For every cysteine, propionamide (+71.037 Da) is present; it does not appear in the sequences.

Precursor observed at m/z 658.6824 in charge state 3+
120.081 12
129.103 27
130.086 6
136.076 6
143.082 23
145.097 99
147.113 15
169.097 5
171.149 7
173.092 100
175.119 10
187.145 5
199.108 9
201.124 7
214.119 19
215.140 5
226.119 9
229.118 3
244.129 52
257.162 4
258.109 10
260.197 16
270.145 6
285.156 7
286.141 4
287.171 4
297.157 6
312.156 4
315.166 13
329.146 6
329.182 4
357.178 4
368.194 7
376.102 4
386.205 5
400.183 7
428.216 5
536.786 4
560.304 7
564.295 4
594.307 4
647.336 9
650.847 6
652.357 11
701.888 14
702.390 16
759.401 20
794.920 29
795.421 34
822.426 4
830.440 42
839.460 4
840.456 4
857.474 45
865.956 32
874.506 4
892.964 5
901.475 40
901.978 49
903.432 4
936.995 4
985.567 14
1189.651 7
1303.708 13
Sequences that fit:
1. TAAAAADVNGFKPLSGNELK	0.99
Chemical formula: C86H140N24O29; Mass error: +1.8 ppm; Explained intensity: 89%; Backbone bonds with an ion: 15 of 19; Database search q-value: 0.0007; From protein: Isoform 2 of OTU domain-containing protein 4 (OTUD4, Q01804-5); Protein positions: 148-167; Neutral mass: 1973.025 Da; Residues whose order the peaks leave open: G10-F11, P13-L14, G16-E18
Marked peaks:
120.081 12 immonium F
129.103 27 y1-H2O
130.086 6 y1-NH3
136.076 6 none
143.082 23 int(AA)
145.097 99 a2
147.113 15 y1
169.097 5 none
171.149 7 none
173.092 100 b2
175.119 10 none
187.145 5 none
199.108 9 none
201.124 7 int(LS)
214.119 19 int(VN)
215.140 5 none
226.119 9 b3-H2O
229.118 3 none
244.129 52 b3
257.162 4 none
258.109 10 int(AAD)
260.197 16 y2
270.145 6 none
285.156 7 int(AAAA)
286.141 4 int(ADV)
287.171 4 a4
297.157 6 b4-H2O
312.156 4 none
315.166 13 b4
329.146 6 int(DVN)
329.182 4 none
357.178 4 int(NEL)
368.194 7 b5-H2O
376.102 4 none
386.205 5 b5
400.183 7 int(ADVN)
428.216 5 none
536.786 4 none
560.304 7 y5
564.295 4 none
594.307 4 none
647.336 9 y6
650.847 6 none
652.357 11 y12++
701.888 14 y13++
702.390 16 y13++ iso1
759.401 20 y14++
794.920 29 y15++
795.421 34 y15++ iso1
822.426 4 none
830.440 42 y16++
839.460 4 y8-H2O
840.456 4 y8-H2O iso1
857.474 45 y8
865.956 32 y17++
874.506 4 none
892.964 5 y18-NH3++
901.475 40 y18++
901.978 49 y18++ iso1
903.432 4 none
936.995 4 y19++
985.567 14 y9
1189.651 7 y11
1303.708 13 y12

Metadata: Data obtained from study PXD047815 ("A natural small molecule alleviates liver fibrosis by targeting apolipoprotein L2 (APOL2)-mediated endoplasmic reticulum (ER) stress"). The specimen is from Homo sapiens. Sample conditions: strain: LX-2; material: cell lysate; treatment: TGF-β1. Peptides were produced with trypsin as the protease. Acquisition details: instrument Q Exactive, fragmentation HCD.